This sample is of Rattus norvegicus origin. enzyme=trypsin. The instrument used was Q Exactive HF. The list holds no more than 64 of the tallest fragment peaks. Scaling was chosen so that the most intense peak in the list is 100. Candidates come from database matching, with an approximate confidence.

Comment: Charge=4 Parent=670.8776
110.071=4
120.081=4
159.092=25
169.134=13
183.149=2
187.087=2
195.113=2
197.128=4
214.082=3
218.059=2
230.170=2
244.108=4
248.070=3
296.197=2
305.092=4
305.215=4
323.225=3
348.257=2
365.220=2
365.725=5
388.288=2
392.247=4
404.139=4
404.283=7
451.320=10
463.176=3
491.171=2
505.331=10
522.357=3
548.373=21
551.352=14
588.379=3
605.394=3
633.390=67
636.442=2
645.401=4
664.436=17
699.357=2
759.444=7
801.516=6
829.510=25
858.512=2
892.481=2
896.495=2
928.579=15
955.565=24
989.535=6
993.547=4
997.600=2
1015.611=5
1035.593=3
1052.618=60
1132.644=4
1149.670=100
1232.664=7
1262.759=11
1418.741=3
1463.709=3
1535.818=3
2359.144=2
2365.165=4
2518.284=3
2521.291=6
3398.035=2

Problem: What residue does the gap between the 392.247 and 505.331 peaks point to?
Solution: The spacing comes out at 113.084. That corresponds to leucine or isoleucine (L/I), residue mass 113.084.

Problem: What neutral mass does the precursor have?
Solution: 2679.481 Da, i.e. (m/z − 1.00728) × 4.

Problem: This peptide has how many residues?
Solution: 19 residues.

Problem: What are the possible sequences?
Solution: [TMTpro]-SLQPVVSC[Carbamidomethyl]GWLPPPVNGHK[TMTpro], 0.99

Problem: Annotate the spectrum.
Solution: 1149.670 y8, 633.390 b3, 1052.618 y7, 829.510 b5, 159.092 imm W, 955.565 y6, 928.579 b6, 169.134 int PV-28, 1262.759 y9, 505.331 b2, 451.320 y1, 1232.664 b9, 759.444 y4, 801.516 a5, 1015.611 b7, 197.128 int PV, 645.401 y3, 392.247 b1, 404.139 int C[Carbamidomethyl]GW, 110.071 imm H, 1132.644 y8-17, 305.215 tag ion, 305.092 int SC[Carbamidomethyl]G, 244.108 int GW, 605.394 a3, 588.379 y2, 1035.593 y7-17, 248.070 int SC[Carbamidomethyl], 1418.741 b10, 491.171 int SC[Carbamidomethyl]GW, 218.059 int C[Carbamidomethyl]G, 296.197 int PVV, 997.600 b7-18, 858.512 y5, 195.113 int PP

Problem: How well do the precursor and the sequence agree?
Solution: Computed m/z 670.8777, giving -0.1 ppm error.